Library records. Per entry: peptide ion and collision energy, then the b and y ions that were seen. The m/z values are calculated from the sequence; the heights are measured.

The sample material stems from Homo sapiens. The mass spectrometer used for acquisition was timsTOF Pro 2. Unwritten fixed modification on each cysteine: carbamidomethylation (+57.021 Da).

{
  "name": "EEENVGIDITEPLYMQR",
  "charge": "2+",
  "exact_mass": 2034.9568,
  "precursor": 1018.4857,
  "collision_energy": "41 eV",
  "peak_list": [[303.178, 16.4, "y2"], [388.135, 25.4, "b3"], [434.218, 67.9, "y3"], [502.178, 38.8, "b4"], [597.281, 46.3, "y4"], [601.246, 40.3, "b5"], [658.268, 52.2, "b6"], [710.365, 8.2, "y5"], [771.352, 36.6, "b7"], [807.418, 100.0, "y6"], [886.379, 16.4, "b8"], [936.461, 74.6, "y7"], [999.463, 44.0, "b9"], [1037.508, 86.6, "y8"], [1100.511, 32.8, "b10"], [1150.593, 24.6, "y9"], [1229.553, 30.6, "b11"], [1265.620, 50.7, "y10"], [1435.725, 45.5, "y12"], [1439.690, 26.9, "b13"]]
}

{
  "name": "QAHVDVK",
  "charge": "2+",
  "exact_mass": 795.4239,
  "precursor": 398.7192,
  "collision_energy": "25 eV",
  "peak_list": [[246.181, 59.7, "y2"], [337.162, 36.3, "b3"], [361.208, 44.4, "y3"], [436.230, 20.2, "b4"], [460.277, 100.0, "y4"], [551.257, 98.4, "b5"], [597.336, 49.2, "y5"], [650.326, 62.9, "b6"], [668.373, 46.0, "y6"]]
}

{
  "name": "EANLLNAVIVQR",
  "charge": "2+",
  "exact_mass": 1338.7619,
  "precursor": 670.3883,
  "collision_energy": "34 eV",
  "peak_list": [[303.178, 6.0, "y2"], [315.130, 16.7, "b3"], [402.246, 25.6, "y3"], [428.214, 11.2, "b4"], [515.330, 34.4, "y4"], [541.298, 12.4, "b5"], [614.398, 27.3, "y5"], [655.341, 4.6, "b6"], [685.436, 47.6, "y6"], [726.378, 7.2, "b7"], [799.478, 100.0, "y7"], [825.446, 11.4, "b8"], [912.562, 60.0, "y8"], [938.531, 0.9, "b9"], [1025.647, 11.1, "y9"], [1037.599, 5.2, "b10"], [1139.690, 7.5, "y10"]]
}

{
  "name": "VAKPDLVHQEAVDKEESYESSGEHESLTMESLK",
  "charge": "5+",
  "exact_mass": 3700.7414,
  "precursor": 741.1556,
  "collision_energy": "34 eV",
  "peak_list": [[260.197, 97.7, "y2"], [476.271, 88.4, "y4"], [511.287, 62.8, "b5"], [587.792, 72.1, "y10 2+"], [594.822, 73.2, "b11 2+"], [607.312, 59.3, "y5"], [624.372, 72.1, "b6"], [644.356, 60.4, "b12 2+"], [680.824, 70.9, "y12 2+"], [701.870, 100.0, "b13 2+"], [708.360, 79.1, "y6"], [723.440, 53.5, "b7"], [724.340, 52.3, "y13 2+"], [765.917, 82.6, "b14 2+"], [767.856, 95.4, "y14 2+"], [821.444, 36.0, "y7"], [832.378, 77.9, "y15 2+"], [860.499, 25.6, "b8"], [908.476, 52.3, "y8"], [913.909, 66.3, "y16 2+"], [957.425, 26.7, "y17 2+"], [1021.947, 90.7, "y18 2+"], [1037.518, 24.4, "y9"], [1128.045, 73.2, "b20 2+"], [1150.515, 53.5, "y20 2+"], [1174.577, 11.6, "y10"], [1200.072, 32.6, "b22 2+"], [1257.563, 27.9, "y22 2+"], [1287.706, 72.1, "b12"], [1360.641, 55.8, "y12"]]
}

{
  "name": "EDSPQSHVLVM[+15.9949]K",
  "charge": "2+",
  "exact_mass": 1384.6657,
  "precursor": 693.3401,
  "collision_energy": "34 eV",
  "peak_list": [[294.148, 59.5, "y2"], [393.217, 100.0, "y3"], [506.301, 43.2, "y4"], [557.220, 48.7, "b5"], [605.369, 50.4, "y5"], [742.428, 46.9, "y6"], [781.311, 22.5, "b7"], [829.460, 41.4, "y7"], [880.380, 26.1, "b8"], [957.519, 22.5, "y8"], [993.464, 19.8, "b9"], [1054.571, 33.3, "y9"], [1092.532, 39.6, "b10"], [1239.567, 53.2, "b11"]]
}

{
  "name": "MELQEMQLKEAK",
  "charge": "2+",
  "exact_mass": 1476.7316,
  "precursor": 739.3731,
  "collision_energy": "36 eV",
  "peak_list": [[261.090, 60.9, "b2"], [347.193, 38.1, "y3"], [374.174, 46.7, "b3"], [475.287, 58.1, "y4"], [502.233, 52.4, "b4"], [588.372, 48.6, "y5"], [631.276, 36.2, "b5"], [716.430, 52.4, "y6"], [762.316, 47.6, "b6"], [847.471, 42.8, "y7"], [890.375, 10.5, "b7"], [976.513, 64.7, "y8"], [1003.459, 44.8, "b8"], [1104.572, 100.0, "y9"], [1131.554, 25.7, "b9"], [1217.656, 60.9, "y10"], [1260.596, 10.5, "b10"]]
}

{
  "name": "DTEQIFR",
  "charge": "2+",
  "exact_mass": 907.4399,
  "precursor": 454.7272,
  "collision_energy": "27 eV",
  "peak_list": [[322.187, 48.3, "y2"], [346.124, 32.8, "b3"], [435.271, 35.4, "y3"], [474.183, 78.5, "b4"], [563.330, 100.0, "y4"], [692.373, 52.6, "y5"], [734.336, 25.0, "b6"]]
}